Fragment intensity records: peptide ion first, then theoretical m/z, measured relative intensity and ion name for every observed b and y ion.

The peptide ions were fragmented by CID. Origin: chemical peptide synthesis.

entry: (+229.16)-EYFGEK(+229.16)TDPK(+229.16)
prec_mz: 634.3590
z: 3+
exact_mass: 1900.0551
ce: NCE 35
peaks:
  359.2128: 3  # b1
  376.2757: 2  # y1
  473.3285: 49  # y2
  522.2761: 2  # b2
  523.8342: 4  # y5²⁺
  606.8369: 3  # b6²⁺
  657.3607: 2  # b7²⁺
  669.3445: 1  # b3
  690.4004: 2  # y8²⁺
  714.8742: 100  # b8²⁺
  771.9321: 3  # y9²⁺
  855.4086: 2  # b5

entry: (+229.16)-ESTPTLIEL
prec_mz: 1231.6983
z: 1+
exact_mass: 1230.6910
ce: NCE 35
peaks:
  359.2128: 2  # b1
  446.2448: 3  # b2
  547.2925: 25  # b3
  685.4131: 5  # y6
  745.3929: 13  # b5
  786.4608: 4  # y7
  858.4770: 54  # b6
  873.4928: 2  # y8
  971.5611: 79  # b7
  1100.6036: 100  # b8

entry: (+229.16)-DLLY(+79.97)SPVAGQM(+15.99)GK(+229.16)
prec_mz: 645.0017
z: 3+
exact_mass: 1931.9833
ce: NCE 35
peaks:
  290.6700: 5  # y3²⁺
  345.1971: 12  # b1
  354.6992: 12  # y4²⁺
  376.2757: 37  # y1
  383.2100: 31  # y5²⁺
  418.7285: 100  # y6²⁺
  433.2972: 48  # y2
  458.2812: 14  # b2
  468.2627: 2  # y7²⁺
  516.7891: 11  # y8²⁺
  560.3051: 11  # y9²⁺
  571.3653: 6  # b3
  580.3326: 39  # y3
  681.8199: 2  # y10²⁺
  708.3912: 3  # y4
  738.3620: 11  # y11²⁺
  765.4127: 13  # y5
  814.3950: 15  # b4
  836.4498: 10  # y6
  901.4269: 10  # b5
  1097.5481: 62  # b7
  1168.5852: 18  # b8
  1225.6067: 4  # b9

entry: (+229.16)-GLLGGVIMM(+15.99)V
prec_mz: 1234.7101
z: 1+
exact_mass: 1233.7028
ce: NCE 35
peaks:
  400.2757: 7  # b2
  513.3598: 17  # b3
  570.3813: 13  # b4
  627.4027: 28  # b5
  726.4711: 77  # b6
  835.4416: 3  # y8
  839.5552: 100  # b7
  948.5257: 2  # y9
  970.5957: 88  # b8
  1117.6311: 43  # b9

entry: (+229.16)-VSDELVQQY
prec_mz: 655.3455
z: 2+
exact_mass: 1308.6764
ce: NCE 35
peaks:
  310.1397: 13  # y2
  329.2386: 2  # b1
  416.2707: 1  # b2
  438.1983: 25  # y3
  531.2976: 3  # b3
  537.2667: 7  # y4
  660.3402: 3  # b4
  773.4243: 24  # b5
  872.4927: 100  # b6
  981.4524: 3  # y8
  1000.5513: 38  # b7
  1128.6099: 2  # b8

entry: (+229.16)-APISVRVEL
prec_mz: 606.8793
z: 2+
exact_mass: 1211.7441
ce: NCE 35
peaks:
  301.2073: 42  # b1
  398.2601: 2  # b2
  427.2765: 37  # b6²⁺
  456.7793: 2  # y8²⁺
  476.8107: 7  # b7²⁺
  511.3441: 13  # b3
  516.3140: 2  # y4
  541.3320: 69  # b8²⁺
  615.3824: 2  # y5
  697.4446: 9  # b5
  702.4145: 7  # y6
  815.4985: 2  # y7
  912.5513: 100  # y8

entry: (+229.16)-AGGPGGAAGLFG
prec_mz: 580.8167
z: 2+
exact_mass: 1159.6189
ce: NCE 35
peaks:
  223.1077: 33  # y2
  393.2133: 7  # y4
  464.2504: 7  # y5
  697.3831: 11  # b7
  768.4202: 19  # b8
  825.4417: 41  # b9
  938.5257: 100  # b10

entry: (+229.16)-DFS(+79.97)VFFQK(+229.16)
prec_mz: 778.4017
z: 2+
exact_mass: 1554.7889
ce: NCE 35
peaks:
  345.1971: 77  # b1
  376.2757: 100  # y1
  399.7392: 5  # y4²⁺
  449.2734: 2  # y5²⁺
  492.2656: 21  # b2
  504.3343: 20  # y2
  532.7726: 3  # y6²⁺
  606.3068: 21  # y7²⁺
  651.4027: 40  # y3
  659.2639: 11  # b3
  758.3323: 38  # b4
  798.4711: 61  # y4
  897.5396: 58  # y5
  905.4008: 21  # b5
  1052.4691: 10  # b6
  1064.5380: 14  # y6
  1180.5277: 28  # b7
  1211.6063: 24  # y7

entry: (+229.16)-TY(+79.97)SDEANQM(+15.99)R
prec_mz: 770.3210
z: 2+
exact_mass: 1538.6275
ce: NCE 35
peaks:
  322.1544: 4  # y2
  331.2179: 6  # b1
  450.2129: 8  # y3
  483.7009: 4  # y8²⁺
  564.2559: 13  # y4
  574.2476: 8  # b2
  605.2158: 2  # y9²⁺
  635.2930: 48  # y5
  661.2796: 15  # b3
  764.3356: 15  # y6
  776.3065: 100  # b4
  879.3625: 4  # y7
  905.3491: 62  # b5
  966.3945: 8  # y8
  976.3862: 33  # b6
  1090.4292: 29  # b7
  1209.4242: 6  # y9
  1218.4877: 22  # b8
  1365.5231: 14  # b9

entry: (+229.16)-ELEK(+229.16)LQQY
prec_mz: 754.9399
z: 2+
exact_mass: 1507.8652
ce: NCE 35
peaks:
  359.2128: 11  # b1
  472.2969: 5  # b2
  479.8023: 11  # b4²⁺
  536.3444: 17  # b5²⁺
  600.3737: 64  # b6²⁺
  601.3395: 17  # b3
  664.4030: 100  # b7²⁺
  908.5403: 15  # y5
  958.5974: 6  # b4
  1037.5829: 8  # y6
  1071.6814: 10  # b5
  1150.6670: 13  # y7
  1199.7400: 8  # b6

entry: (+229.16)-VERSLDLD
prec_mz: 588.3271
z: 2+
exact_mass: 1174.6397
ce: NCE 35
peaks:
  329.2386: 1  # b1
  351.2108: 1  # b4²⁺
  407.7528: 2  # b5²⁺
  458.2812: 3  # b2
  465.2663: 100  # b6²⁺
  521.8083: 11  # b7²⁺
  718.3730: 2  # y6
  847.4156: 1  # y7

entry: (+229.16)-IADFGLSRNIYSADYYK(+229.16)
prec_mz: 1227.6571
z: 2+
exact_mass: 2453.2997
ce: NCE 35
peaks:
  376.2757: 4  # y1
  414.2914: 1  # b2
  529.3184: 12  # b3
  539.3391: 4  # y2
  676.3867: 2  # b4
  702.4024: 50  # y3
  733.4082: 3  # b5
  817.4293: 5  # y4
  819.4460: 1  # b13²⁺
  846.4922: 2  # b6
  876.9595: 13  # b14²⁺
  888.4664: 3  # y5
  889.9673: 2  # y13²⁺
  933.5243: 1  # b7
  958.4912: 4  # b15²⁺
  963.5016: 100  # y14²⁺
  975.4985: 8  # y6
  1021.0151: 3  # y15²⁺
  1040.0228: 4  # b16²⁺
  1056.5336: 4  # y16²⁺
  1089.6254: 3  # b8
  1138.5618: 8  # y7
  1203.6683: 6  # b9
  1251.6459: 3  # y8
  1316.7524: 4  # b10
  1365.6888: 6  # y9
  1479.8157: 6  # b11
  1521.7899: 2  # y10
  1566.8478: 3  # b12
  1608.8219: 3  # y11
  1637.8849: 6  # b13
  1752.9119: 68  # b14
  1778.9275: 2  # y13
  1915.9751: 4  # b15
  1925.9958: 15  # y14

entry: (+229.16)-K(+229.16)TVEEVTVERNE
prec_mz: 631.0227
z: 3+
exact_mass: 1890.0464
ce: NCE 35
peaks:
  262.1034: 1  # y2
  294.2177: 7  # b1²⁺
  344.7415: 15  # b2²⁺
  394.2757: 25  # b3²⁺
  418.2045: 14  # y3
  458.7970: 51  # b4²⁺
  523.3184: 100  # b5²⁺
  547.2471: 10  # y4
  552.7620: 3  # y9²⁺
  572.8525: 61  # b6²⁺
  602.2962: 4  # y10²⁺
  623.3764: 16  # b7²⁺
  646.3155: 13  # y5
  672.9106: 17  # b8²⁺
  688.4758: 2  # b2
  737.4319: 42  # b9²⁺
  747.3632: 34  # y6
  787.5442: 3  # b3
  815.4824: 3  # b10²⁺
  846.4316: 24  # y7
  872.5039: 4  # b11²⁺
  916.5868: 2  # b4
  975.4742: 19  # y8
  1045.6294: 3  # b5
  1104.5167: 18  # y9
  1144.6978: 2  # b6
  1203.5852: 4  # y10
  1304.6328: 5  # y11

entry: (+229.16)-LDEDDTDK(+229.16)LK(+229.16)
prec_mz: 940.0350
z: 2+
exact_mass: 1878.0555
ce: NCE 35
peaks:
  343.2543: 5  # b1
  376.2757: 11  # y1
  458.2812: 25  # b2
  489.3598: 7  # y2
  531.8498: 15  # y5²⁺
  587.3238: 9  # b3
  589.3633: 22  # y6²⁺
  646.8768: 6  # y7²⁺
  695.8588: 4  # b8²⁺
  702.3508: 58  # b4
  711.3980: 29  # y8²⁺
  752.4008: 11  # b9²⁺
  768.9115: 7  # y9²⁺
  817.3777: 60  # b5
  846.6177: 100  # y3
  918.4254: 8  # b6
  961.6447: 5  # y4
  1033.4523: 83  # b7
  1062.6923: 48  # y5
  1177.7192: 37  # y6
  1292.7462: 10  # y7
  1390.7102: 7  # b8
  1421.7888: 19  # y8
  1503.7943: 11  # b9
  1536.8158: 9  # y9